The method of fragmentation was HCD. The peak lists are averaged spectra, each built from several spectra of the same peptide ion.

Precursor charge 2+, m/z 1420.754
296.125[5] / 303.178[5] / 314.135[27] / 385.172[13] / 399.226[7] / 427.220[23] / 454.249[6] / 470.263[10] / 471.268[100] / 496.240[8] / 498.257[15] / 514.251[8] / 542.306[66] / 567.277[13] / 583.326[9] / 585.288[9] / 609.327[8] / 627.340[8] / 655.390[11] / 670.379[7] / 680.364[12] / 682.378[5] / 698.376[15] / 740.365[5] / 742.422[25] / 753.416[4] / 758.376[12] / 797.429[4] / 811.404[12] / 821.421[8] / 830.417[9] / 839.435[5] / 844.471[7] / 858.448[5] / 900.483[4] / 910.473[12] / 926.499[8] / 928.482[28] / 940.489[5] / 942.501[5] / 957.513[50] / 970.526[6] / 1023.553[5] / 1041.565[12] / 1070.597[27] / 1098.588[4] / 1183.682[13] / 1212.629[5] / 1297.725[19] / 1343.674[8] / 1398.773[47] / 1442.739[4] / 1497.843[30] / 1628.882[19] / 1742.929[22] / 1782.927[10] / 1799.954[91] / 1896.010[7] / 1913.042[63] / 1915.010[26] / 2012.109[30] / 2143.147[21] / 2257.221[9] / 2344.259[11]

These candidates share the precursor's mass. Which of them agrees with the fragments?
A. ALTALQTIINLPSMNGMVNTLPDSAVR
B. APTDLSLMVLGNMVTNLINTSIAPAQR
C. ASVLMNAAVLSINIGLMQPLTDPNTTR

Option: B; peptide: APTDLSLMVLGNMVTNLINTSIAPAQR. b and y ion matches: 1 for A, 28 for B and 2 for C.

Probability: 99%
Peaks accounted for:
int. PTD-18	296.125
y2	303.178
int. PTD	314.135
b4	385.172
int. PTDL	427.220
a5	470.263
y4	471.268
b5	498.257
int. PTDLS	514.251
y5	542.306
b6-18	567.277
b6	585.288
int. PTDLSL	627.340
y6	655.390
a7	670.379
b7-18	680.364
b7	698.376
y7	742.422
b8-18	811.404
y17(2+)	900.483
b9-18	910.473
b9	928.482
y9-17	940.489
y9	957.513
b10-18	1023.553
b10	1041.565
y10	1070.597
b11	1098.588
y11	1183.682
b12	1212.629
y12	1297.725
b13	1343.674
y13	1398.773
b14	1442.739
y14	1497.843
y15	1628.882
y16	1742.929
y17-17	1782.927
y17	1799.954
y18-17	1896.010
y18	1913.042
y19	2012.109
y20	2143.147